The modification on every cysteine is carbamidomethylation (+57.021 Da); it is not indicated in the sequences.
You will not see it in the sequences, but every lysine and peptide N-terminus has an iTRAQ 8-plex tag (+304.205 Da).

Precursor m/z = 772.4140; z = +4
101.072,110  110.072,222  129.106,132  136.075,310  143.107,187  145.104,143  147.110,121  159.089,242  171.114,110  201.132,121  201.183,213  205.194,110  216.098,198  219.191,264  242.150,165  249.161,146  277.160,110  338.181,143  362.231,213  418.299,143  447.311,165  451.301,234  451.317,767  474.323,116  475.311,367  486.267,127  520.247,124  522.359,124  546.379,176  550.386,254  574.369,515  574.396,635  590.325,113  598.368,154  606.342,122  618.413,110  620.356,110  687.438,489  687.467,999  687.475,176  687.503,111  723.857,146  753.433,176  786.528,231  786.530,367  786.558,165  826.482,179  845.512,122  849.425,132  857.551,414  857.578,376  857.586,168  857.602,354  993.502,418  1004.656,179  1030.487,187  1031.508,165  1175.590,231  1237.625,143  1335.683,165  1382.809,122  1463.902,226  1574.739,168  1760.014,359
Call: GLVLVAFSQYLQQCPFEDHVK
Reliability: almost certain
Alternatives: nothing close
Modifications: only the fixed ones
Elemental formula: C128[13C]14H220N34[15N]2O38S
Calculated monoisotopic mass: 3085.6520 Da
Mass error: -8.1 ppm
Share of listed intensity explained: 40%
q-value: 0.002
Source protein: Albumin (ALB, P49064)
Position in protein: 45-65
Species: Felis catus
Measured neutral mass: 3085.627 Da
Residues whose order the peaks leave open: S8-Y10, L11-Q13, C14-D18
Peak annotations: immonium Q (101.072), immonium H (110.072), immonium Y (136.075), b1 (362.231), y1 (451.317), b2 (475.311), y2 (550.386), b3 (574.396), y3 (687.438), b4 (687.467), y9-NH3(2+) (723.857), b5 (786.530), b6 (857.578), b7 (1004.656), y8 (1335.683), b10 (1382.809), y10-NH3 (1574.739)

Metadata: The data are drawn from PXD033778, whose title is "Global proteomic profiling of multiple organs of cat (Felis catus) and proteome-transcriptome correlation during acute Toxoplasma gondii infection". The material is from Felis catus. Sample conditions: time: 7 days post-infection. Digestion was done with trypsin. Acquisition instrument: TripleTOF 5600.